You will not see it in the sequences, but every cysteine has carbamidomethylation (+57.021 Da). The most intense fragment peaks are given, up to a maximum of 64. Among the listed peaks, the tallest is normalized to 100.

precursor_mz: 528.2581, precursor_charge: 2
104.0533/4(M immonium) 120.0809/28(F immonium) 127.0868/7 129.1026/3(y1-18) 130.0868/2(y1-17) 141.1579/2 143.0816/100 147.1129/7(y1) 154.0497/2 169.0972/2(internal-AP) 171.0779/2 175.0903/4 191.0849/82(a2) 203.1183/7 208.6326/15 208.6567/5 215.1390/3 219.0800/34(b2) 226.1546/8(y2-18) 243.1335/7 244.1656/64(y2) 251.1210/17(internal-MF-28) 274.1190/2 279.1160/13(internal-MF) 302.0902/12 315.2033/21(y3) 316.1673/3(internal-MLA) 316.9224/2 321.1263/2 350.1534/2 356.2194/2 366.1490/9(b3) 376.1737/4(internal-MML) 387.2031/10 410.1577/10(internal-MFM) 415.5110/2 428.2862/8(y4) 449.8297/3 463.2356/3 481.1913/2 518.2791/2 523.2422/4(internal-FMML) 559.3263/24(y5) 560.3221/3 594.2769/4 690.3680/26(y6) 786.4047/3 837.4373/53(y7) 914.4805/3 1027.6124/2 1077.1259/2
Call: SMFMMLAPK
Reliability: confident
Mods: none; Formula: C47H78N10O11S3; Calculated mass: 1054.5014 Da; Error: +0.3 ppm; Bond coverage: 7 of 8; From protein: Translation initiation factor IF-3 (infC, A0A3Q8CA23); Location: 155-163; Organism: Liquorilactobacillus hordei; Precursor neutral mass: 1054.502 Da; Residues whose order the peaks leave open: S1-M2

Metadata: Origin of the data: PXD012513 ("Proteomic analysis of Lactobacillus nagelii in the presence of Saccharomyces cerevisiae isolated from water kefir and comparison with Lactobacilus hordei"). Sample details: organism: Liquorilactobacillus hordei; strain: TMW 1.1822; material: whole culture cells; treatment: none (single culture); time: 10 hour; medium: water kefir medium. The protease used was trypsin. Fragmentation: HCD; instrument: Q Exactive HF.